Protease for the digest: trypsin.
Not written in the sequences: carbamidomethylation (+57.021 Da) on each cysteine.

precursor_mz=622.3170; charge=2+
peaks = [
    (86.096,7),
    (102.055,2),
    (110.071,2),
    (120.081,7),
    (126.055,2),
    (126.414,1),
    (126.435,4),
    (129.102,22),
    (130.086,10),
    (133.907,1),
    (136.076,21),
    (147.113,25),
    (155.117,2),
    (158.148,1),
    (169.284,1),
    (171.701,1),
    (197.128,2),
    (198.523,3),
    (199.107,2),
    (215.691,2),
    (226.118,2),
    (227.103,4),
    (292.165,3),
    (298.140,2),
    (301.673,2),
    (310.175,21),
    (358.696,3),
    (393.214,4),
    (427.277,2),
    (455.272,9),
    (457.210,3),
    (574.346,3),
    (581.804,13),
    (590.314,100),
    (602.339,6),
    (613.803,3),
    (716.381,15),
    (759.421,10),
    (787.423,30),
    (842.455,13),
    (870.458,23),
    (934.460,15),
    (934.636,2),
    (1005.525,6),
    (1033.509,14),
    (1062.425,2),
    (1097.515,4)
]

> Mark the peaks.
147.113 [y1 +K]; 310.175 [y2 +Y]; 457.210 [y3 +M[Oxidation]]; 455.272 [b4]; 602.339 [b5 +F]; 301.673 [b5 2+]; 716.381 [b6 +N]; 358.696 [b6 2+]; 787.423 [b7 +A]; 934.460 [b8 +M[Oxidation]]; 1097.515 [b9 +Y]; 129.102 [y1-H2O]; 130.086 [y1-NH3]; 292.165 [y2-H2O]; 393.214 [y3-CH4SO]; 870.458 [b8-CH4SO]; 427.277 [a4]; 574.346 [a5]; 759.421 [a7]; 590.314 [precursor-CH4SO 2+]; 613.803 [precursor-NH3 2+]; 86.096 [immonium L/I]; 120.081 [immonium F]; 136.076 [immonium Y]

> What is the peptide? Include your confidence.
1. RGQIFNAM[Oxidation]YK | 0.99

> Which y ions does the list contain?
y1, y2 and y3.